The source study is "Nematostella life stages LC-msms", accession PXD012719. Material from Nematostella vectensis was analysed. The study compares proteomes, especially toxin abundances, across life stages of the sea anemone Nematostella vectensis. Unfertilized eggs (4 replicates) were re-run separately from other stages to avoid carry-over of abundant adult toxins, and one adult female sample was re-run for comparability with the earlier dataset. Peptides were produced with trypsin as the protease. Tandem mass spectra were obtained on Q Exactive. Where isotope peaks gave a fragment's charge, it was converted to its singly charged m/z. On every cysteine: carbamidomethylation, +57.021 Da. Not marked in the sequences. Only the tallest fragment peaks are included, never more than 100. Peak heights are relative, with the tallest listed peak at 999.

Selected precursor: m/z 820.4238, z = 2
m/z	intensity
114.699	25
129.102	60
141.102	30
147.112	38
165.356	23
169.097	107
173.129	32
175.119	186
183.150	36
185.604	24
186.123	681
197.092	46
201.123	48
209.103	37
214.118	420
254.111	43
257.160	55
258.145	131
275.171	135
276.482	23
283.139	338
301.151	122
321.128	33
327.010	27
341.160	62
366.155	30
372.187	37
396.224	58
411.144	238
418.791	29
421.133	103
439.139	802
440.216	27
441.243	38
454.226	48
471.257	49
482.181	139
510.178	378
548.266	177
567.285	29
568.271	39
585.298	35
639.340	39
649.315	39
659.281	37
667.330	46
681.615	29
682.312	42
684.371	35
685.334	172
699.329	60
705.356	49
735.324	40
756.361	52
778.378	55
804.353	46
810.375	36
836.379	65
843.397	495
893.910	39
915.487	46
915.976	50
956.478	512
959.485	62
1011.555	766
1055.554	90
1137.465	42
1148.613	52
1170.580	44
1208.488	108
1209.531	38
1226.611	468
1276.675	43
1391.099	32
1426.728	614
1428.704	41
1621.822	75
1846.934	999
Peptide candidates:
#1 NVSLGNVLSAHSADQK	near certain, 99%
Mods: none; Formula: C68H114N22O25; Calculated monoisotopic mass: 1638.8325 Da; Protein match: Dipeptidyl peptidase 3 (dpp3, A7RZW4); Observed mass: 1638.833 Da
Assigned peaks: y1+ at 147.112; y2+ at 275.171; y5+ at 548.266; y7+ at 756.361; y8+ at 843.397; y9+ at 956.478; y10+ at 1055.554; y12+ at 1226.611; y14+ at 1426.728; b2+ at 214.118; b3+ at 301.151; b5+ at 471.257; b6+ at 585.298; b7+ at 684.371; y1-H2O+ at 129.102; y2-H2O+ at 257.160; y2-NH3+ at 258.145; y3-H2O+ at 372.187; y14-NH3++ at 705.356; b2-NH3+ at 197.092; b3-H2O+ at 283.139; b4-H2O+ at 396.224; b5-NH3+ at 454.226; b6-H2O+ at 567.285; b6-NH3+ at 568.271; a2+ at 186.123; int(SL-CO) at 173.129; int(SL) at 201.123; int(AH) at 209.103